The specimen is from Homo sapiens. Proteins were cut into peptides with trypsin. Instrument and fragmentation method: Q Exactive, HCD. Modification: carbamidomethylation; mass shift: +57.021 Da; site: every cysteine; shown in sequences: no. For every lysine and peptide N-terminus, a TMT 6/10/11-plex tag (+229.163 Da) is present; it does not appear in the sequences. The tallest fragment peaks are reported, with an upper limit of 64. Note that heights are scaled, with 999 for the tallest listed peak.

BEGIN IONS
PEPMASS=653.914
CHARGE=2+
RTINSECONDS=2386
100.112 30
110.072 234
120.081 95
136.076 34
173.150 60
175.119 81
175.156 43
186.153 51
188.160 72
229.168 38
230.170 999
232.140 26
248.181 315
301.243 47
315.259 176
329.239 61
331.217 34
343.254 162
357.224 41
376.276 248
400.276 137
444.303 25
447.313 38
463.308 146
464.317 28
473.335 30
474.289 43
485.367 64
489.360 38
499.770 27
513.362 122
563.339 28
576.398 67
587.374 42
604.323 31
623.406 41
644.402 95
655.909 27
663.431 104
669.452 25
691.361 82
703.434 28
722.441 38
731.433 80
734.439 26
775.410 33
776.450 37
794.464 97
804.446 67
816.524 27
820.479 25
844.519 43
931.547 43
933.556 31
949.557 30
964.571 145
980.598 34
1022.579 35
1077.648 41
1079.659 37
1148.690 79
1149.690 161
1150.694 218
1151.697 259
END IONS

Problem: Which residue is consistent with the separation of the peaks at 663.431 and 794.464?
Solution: With a residue mass of 131.040, methionine (M) matches the gap of 131.033.

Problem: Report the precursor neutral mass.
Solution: 1305.813 Da, found by subtracting 1.00728 from the m/z and multiplying the difference by 2.

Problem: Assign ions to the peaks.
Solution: 376.276 y1 +K, 463.308 y2 +S, 576.398 y3 +L, 663.431 y4 +S, 794.464 y5 +M, 964.571 y7 +GL, 343.254 b1 +I, 400.276 b2 +G, 513.362 b3 +L, 644.402 b4 +M, 731.433 b5 +S, 844.519 b6 +L, 931.547 b7 +S, 776.450 y5-H2O, 315.259 a1, 485.367 a3, 703.434 a5, 816.524 a6, 230.170 whole tag

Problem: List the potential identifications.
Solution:
#1 IGLMSLSK [near certain]

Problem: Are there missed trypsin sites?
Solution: None present.

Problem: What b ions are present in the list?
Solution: b1, b2, b3, b4, b5, b6 and b7.

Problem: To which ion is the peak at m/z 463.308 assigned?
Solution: The ion y2 gives the peak at m/z 463.308; it corresponds to the last 2 residues (SK), charge 1+.

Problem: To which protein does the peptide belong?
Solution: Utrophin (UTRN, P46939), residues 2958 to 2965.